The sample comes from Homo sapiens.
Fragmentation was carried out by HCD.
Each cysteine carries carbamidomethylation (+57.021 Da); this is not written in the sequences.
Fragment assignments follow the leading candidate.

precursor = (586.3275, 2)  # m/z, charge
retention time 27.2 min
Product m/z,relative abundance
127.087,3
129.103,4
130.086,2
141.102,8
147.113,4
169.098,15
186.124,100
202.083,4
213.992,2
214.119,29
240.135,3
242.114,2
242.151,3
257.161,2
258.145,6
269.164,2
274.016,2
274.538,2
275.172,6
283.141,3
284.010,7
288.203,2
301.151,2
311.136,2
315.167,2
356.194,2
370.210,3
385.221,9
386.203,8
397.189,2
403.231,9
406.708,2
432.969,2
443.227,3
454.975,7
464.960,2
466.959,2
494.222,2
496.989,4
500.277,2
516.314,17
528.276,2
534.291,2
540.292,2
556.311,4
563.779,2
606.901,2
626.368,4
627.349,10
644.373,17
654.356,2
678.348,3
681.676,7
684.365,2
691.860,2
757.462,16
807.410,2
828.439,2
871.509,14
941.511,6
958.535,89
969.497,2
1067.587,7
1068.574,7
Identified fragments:
147.11  y1 +K
275.17  y2 +Q
403.23  y3 +Q
516.31  y4 +L
644.37  y5 +Q
757.46  y6 +I
871.51  y7 +N
958.54  y8 +S
214.12  b2 +NV
301.15  b3 +S
528.28  b5 +NI
129.10  y1-H2O
130.09  y1-NH3
257.16  y2-H2O
258.15  y2-NH3
385.22  y3-H2O
386.20  y3-NH3
627.35  y5-NH3
941.51  y8-NH3
283.14  b3-H2O
397.19  b4-H2O
186.12  a2
202.08  int SN
242.15  int IQ
315.17  int SNI
356.19  int NIQ
370.21  int QLQ
443.23  int SNIQ
First choice: NVSNIQLQQK (0.99)
Elemental formula: C49H86N16O17 | Theoretical neutral mass: 1170.6357 Da | Matched intensity: 75% | Bonds covered: 8 of 9 | Organism: Homo sapiens | Neutral mass: 1170.640 Da